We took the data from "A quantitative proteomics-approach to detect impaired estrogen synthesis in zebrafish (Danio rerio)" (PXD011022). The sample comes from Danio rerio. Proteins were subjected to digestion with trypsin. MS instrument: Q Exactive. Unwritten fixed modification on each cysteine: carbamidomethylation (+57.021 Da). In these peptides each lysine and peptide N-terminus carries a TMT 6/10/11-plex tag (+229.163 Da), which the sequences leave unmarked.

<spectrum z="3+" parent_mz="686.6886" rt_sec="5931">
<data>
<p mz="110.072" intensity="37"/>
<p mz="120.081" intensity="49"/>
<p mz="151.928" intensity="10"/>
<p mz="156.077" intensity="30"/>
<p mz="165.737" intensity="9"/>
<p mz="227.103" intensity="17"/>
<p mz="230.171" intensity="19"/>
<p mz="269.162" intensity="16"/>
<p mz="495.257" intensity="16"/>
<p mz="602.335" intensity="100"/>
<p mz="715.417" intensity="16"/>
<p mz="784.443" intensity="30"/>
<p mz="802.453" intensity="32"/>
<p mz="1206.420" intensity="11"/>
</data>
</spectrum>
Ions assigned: immonium H 110.07, immonium F 120.08, y_1 156.08, internal-PE 227.10, tag ion 230.17, y_2 269.16, y_4 495.26, b_4 602.34, b_5 715.42, b_6-H2O 784.44, b_6 802.45
Suggested sequence: ISGDISLGDFSELPELH
How sure: 0.90
Chemical formula: C89[13C]4H145N20[15N]O31
Calculated mass: 2057.0520 Da
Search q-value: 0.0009
Taxon: Danio rerio
Measured neutral mass: 2057.044 Da